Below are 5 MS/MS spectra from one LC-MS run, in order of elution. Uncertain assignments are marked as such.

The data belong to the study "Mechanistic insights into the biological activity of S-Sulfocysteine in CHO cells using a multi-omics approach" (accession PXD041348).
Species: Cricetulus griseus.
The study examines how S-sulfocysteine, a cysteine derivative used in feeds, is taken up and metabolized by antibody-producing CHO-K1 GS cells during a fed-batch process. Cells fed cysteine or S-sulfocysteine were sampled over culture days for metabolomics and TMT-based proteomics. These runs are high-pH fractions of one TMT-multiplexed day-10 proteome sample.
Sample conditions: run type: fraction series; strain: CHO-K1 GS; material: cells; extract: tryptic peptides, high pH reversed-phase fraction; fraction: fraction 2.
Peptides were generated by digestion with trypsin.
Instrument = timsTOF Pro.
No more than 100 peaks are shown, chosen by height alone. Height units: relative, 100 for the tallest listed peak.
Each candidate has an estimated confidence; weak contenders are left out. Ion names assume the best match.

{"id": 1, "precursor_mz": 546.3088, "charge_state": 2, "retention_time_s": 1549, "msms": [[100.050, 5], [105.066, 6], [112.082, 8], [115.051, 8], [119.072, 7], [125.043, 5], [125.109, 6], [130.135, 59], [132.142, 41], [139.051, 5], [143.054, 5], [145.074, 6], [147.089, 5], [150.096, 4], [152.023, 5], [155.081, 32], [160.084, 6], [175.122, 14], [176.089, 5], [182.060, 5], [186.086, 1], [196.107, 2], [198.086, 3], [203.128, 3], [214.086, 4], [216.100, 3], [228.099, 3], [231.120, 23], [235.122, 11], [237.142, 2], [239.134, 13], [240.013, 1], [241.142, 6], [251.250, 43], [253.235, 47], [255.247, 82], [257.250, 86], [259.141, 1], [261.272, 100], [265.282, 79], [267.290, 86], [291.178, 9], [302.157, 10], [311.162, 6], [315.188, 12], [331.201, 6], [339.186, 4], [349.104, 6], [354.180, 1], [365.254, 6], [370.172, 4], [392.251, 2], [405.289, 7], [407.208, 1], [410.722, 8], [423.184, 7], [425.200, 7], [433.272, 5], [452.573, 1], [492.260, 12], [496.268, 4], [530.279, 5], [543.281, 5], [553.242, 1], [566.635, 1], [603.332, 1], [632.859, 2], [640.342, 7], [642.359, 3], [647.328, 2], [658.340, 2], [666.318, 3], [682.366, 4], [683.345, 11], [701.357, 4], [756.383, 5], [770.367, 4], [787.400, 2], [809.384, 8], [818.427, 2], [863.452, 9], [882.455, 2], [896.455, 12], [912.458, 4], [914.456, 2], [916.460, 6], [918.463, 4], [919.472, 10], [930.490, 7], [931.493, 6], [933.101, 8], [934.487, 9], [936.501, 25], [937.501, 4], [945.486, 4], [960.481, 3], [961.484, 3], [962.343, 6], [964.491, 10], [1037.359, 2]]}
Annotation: nothing assigned
Hits: not identified
Neutral mass: 1090.603 Da

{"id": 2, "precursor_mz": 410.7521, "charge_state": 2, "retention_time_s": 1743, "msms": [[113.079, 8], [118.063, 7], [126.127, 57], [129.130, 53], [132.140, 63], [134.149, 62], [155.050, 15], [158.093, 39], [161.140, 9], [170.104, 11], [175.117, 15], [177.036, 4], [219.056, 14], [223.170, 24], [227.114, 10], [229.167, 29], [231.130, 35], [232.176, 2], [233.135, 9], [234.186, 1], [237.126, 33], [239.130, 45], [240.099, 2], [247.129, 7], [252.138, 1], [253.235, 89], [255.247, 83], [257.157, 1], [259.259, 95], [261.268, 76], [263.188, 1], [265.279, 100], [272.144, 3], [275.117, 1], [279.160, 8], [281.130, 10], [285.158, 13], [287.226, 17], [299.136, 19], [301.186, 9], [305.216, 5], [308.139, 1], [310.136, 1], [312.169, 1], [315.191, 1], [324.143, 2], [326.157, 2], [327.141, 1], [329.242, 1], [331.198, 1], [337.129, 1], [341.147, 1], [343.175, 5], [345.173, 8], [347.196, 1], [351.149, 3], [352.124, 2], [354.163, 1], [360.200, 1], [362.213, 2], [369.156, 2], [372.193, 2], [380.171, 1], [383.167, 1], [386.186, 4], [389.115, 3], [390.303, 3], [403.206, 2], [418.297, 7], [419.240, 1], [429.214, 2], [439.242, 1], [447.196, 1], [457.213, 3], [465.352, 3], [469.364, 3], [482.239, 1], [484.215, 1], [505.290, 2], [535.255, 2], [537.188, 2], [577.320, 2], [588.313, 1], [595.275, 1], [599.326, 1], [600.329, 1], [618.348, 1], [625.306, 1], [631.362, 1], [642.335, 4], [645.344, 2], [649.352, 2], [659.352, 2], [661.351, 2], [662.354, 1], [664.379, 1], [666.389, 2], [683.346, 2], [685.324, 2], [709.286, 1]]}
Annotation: nothing assigned
Hits: no peptide assigned
Neutral mass: 819.490 Da

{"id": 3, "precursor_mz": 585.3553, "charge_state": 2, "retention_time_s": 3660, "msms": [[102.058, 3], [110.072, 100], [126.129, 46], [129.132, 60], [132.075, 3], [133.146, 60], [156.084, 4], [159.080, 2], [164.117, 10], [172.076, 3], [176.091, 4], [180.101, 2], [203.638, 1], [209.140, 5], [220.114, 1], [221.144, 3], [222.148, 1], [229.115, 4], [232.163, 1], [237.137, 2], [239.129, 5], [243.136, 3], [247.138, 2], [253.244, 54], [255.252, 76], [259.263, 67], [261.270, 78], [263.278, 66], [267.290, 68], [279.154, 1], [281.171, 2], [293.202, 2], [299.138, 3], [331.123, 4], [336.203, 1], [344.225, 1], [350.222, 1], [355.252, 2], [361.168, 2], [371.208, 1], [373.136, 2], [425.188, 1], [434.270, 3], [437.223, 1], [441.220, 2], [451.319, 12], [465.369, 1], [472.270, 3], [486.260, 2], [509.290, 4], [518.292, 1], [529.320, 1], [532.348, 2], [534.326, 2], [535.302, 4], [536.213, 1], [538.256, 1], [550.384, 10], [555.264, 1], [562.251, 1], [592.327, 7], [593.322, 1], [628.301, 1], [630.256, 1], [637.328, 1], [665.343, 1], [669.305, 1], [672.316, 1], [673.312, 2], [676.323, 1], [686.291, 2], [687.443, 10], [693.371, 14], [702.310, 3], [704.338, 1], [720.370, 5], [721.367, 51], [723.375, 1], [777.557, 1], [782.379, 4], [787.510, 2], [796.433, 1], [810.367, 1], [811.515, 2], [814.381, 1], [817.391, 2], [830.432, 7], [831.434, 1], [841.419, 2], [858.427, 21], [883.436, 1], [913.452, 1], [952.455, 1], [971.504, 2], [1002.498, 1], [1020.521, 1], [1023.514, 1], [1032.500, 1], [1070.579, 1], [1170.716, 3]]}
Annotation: nothing assigned
Hits: no reliable match
Neutral mass: 1168.696 Da
A peptide near this m/z would explain some peaks: [+304.2071]-ETGEHLVHVK[+304.2071] (3+), giving 451.319 = y1; 535.302 = b2; 592.327 = b3; 687.443 = y3; 721.367 = b4; 858.427 = b5; 1070.579 = b7

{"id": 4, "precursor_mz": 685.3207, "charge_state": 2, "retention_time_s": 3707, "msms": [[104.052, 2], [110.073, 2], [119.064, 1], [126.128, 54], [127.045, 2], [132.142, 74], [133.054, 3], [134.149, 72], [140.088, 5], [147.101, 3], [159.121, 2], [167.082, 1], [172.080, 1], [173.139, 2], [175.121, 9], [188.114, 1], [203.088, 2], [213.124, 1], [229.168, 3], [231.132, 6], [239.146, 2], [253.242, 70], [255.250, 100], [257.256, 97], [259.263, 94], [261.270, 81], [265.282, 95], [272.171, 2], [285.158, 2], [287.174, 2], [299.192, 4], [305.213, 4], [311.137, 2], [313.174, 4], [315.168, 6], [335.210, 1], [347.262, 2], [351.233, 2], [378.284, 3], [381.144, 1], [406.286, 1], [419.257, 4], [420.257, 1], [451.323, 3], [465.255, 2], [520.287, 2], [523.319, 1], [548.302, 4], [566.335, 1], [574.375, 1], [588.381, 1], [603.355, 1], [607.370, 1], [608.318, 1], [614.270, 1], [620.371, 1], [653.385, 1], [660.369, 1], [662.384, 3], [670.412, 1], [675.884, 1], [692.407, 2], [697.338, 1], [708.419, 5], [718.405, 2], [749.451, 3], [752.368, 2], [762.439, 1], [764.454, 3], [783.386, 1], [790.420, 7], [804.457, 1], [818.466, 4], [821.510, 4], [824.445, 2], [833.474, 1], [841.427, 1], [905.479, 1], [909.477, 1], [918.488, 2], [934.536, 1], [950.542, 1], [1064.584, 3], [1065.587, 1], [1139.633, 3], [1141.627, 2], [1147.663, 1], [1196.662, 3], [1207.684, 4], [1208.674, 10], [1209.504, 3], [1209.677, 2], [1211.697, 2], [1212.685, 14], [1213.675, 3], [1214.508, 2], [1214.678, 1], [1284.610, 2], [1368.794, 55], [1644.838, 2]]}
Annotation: nothing assigned
Hits: not identified
Neutral mass: 1368.627 Da

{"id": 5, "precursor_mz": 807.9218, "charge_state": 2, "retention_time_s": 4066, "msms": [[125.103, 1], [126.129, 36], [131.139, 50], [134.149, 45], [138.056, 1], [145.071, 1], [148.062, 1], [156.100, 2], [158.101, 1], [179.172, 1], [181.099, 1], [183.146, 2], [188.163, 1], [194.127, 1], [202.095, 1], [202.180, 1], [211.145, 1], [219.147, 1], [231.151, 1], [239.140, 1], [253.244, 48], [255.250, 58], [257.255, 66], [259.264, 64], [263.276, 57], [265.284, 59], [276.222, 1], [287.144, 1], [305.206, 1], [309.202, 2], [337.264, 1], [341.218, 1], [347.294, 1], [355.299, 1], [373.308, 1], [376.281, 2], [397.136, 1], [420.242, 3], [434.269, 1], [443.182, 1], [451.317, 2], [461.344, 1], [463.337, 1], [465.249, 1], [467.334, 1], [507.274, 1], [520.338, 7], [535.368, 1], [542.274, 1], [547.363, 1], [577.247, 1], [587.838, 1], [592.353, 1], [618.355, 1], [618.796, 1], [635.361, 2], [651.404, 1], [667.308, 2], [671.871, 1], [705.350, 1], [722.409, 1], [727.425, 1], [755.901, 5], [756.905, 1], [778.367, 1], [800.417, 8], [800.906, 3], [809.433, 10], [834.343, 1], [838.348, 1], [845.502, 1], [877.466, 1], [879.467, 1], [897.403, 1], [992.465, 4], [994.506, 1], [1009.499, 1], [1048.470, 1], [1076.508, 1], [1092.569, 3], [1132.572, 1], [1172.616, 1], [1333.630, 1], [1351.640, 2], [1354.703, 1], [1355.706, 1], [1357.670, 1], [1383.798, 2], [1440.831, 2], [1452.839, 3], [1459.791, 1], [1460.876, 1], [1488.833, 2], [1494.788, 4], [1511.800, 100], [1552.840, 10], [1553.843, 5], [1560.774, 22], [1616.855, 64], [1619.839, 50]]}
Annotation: nothing assigned
Hits: none found
Neutral mass: 1613.829 Da